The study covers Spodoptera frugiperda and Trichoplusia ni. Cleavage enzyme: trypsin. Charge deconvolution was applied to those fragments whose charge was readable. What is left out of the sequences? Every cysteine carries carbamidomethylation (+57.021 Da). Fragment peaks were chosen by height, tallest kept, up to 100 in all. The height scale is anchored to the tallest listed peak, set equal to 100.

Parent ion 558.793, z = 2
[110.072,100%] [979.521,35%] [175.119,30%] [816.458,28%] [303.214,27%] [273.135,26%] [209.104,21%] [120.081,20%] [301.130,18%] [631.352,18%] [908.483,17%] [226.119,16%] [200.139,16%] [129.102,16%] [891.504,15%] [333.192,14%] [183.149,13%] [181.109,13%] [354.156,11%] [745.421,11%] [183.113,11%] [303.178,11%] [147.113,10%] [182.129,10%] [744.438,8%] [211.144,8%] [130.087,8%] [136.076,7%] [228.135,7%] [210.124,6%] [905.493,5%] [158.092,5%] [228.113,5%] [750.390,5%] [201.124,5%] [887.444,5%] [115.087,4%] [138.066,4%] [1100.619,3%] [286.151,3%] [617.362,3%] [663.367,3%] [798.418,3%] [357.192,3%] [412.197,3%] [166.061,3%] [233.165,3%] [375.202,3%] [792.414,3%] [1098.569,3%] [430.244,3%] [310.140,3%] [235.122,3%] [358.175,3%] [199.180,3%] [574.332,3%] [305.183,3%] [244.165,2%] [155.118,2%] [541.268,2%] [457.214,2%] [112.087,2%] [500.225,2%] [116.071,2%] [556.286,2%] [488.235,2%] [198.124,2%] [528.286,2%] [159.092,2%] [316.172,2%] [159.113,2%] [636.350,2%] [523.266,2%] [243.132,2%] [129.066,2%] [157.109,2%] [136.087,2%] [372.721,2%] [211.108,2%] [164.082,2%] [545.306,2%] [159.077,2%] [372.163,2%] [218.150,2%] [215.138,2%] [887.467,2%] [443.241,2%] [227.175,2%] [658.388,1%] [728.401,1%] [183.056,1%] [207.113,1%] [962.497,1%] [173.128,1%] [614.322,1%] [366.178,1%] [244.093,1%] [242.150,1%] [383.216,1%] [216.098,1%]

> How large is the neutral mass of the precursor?
It is 1115.571 Da, since (m/z − 1.00728) × 2 gives that value.

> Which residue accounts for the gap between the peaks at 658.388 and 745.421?
For a gap of 87.033, the match is serine (S), with residue mass 87.032.

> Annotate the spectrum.
175.119 = y1 | 303.178 = y2 | 545.306 = y4 | 658.388 = y5 | 745.421 = y6 | 816.458 = y7 | 979.521 = y8 | 301.130 = b2 | 372.163 = b3 | 157.109 = y1-18 | 158.092 = y1-17 | 286.151 = y2-17 | 728.401 = y6-17 | 962.497 = y8-17 | 354.156 = b3-18 | 273.135 = a2 | 159.077 = int(AS) | 173.128 = int(SL-28) | 183.113 = int(SL-18) | 199.180 = int(LL-28) | 201.124 = int(SL) | 215.138 = int(LE-28) | 227.175 = int(LL) | 243.132 = int(LE) | 110.072 = imm. H | 112.087 = imm. R-17 | 136.076 = imm. Y

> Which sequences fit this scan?
1. HYASLLEQR	99%

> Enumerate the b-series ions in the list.
b2 and b3.

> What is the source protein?
Claspin (LOC118275288, A0A9R0EW23, Spodoptera frugiperda), residues 279 to 287; the same sequence is also encoded elsewhere (other genes: 1).